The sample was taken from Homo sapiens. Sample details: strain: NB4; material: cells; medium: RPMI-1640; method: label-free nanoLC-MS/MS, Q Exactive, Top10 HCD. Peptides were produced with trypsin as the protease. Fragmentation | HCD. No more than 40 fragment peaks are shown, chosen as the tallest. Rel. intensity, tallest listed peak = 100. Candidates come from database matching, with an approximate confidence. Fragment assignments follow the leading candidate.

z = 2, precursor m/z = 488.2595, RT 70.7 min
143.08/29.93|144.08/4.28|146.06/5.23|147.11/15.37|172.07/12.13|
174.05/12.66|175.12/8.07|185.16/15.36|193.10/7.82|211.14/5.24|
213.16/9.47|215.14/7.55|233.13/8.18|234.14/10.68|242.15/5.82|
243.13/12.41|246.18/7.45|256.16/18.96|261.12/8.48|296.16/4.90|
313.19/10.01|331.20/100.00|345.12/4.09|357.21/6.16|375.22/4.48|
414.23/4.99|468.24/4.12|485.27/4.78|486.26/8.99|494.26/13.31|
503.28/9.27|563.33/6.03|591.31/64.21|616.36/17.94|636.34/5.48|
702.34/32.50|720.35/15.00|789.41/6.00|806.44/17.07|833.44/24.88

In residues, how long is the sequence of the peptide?
Length: 8 residues.

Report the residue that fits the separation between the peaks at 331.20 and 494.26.
The gap comes to 163.06. The residue that fits is tyrosine (Y), residue mass 163.06.

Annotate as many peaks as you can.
[(147.11, "y1 +K"), (234.14, "y2 +S"), (331.20, "y3 +P"), (494.26, "y4 +Y"), (591.31, "y5 +P"), (296.16, "y5²⁺"), (720.35, "y6 +E"), (833.44, "y7 +L"), (143.08, "b1 +[Carbamyl]-V"), (256.16, "b2 +L"), (313.19, "y3-H2O"), (702.34, "y6-H2O"), (357.21, "a3"), (215.14, "internal LE-CO"), (233.13, "internal PY-CO"), (243.13, "internal LE"), (261.12, "internal PY")]

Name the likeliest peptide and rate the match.
* [Carbamyl]-VLEPYPSK (0.99)

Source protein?
Leucine--tRNA ligase, cytoplasmic (LARS1, Q9P2J5), residues 271 to 278.

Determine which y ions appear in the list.
y1, y2, y3, y4, y5, y6 and y7.

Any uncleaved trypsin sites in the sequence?
None were missed.